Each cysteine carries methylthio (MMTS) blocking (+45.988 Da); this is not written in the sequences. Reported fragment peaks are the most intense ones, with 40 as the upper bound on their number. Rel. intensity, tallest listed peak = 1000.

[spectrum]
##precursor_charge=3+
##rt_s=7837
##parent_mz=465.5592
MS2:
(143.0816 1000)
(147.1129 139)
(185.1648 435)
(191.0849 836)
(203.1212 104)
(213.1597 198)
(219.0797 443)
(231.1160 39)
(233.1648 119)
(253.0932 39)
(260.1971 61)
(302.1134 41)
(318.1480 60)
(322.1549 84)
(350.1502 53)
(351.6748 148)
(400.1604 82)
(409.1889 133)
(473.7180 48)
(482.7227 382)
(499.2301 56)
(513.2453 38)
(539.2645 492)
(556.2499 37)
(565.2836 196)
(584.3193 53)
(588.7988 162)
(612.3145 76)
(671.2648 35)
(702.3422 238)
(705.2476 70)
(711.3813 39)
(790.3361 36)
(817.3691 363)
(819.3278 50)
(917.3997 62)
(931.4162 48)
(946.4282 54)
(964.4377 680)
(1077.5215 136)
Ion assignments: 147.1129 y1 +K; 260.1971 y2 +L; 565.2836 y5 +VGC; 702.3422 y6 +H; 351.6748 y6++; 817.3691 y7 +D; 964.4377 y8 +F; 482.7227 y8++; 1077.5215 y9 +L; 539.2645 y9++; 588.7988 y10++ +V; 219.0797 b2 +SM; 318.1480 b3 +V; 946.4282 y8-H2O; 473.7180 y8-H2O++; 191.0849 a2; 185.1648 VL-CO internal; 203.1212 MV-CO internal; 213.1597 VL internal; 231.1160 MV internal; 253.0932 DH internal; 400.1604 FDH internal; 499.2301 FDHV internal; 513.2453 LFDH internal
Interpretation: SMVLFDHVGCLK (0.99)
Chemical formula: C61H99N15O16S3
Monoisotopic mass: 1393.6556 Da
Mass error: +0.1 ppm
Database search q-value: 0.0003
From protein: DNA topoisomerase 2-alpha (Top2a, Q01320)
Residues: 998-1009
Taxon: Mus musculus
Specificity: one end was not made by the enzyme

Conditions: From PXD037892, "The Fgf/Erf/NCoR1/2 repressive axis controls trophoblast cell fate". The sample was prepared from Mus musculus. Anti-FLAG M2 co-immunoprecipitation from nuclear extracts of Tbl1x-3xFlag trophoblast stem cells; on-bead trypsin/LysC digestion; nano RSLC coupled to Orbitrap Fusion Lumos or Q Exactive HF. Digestion: trypsin. Fragmented using HCD.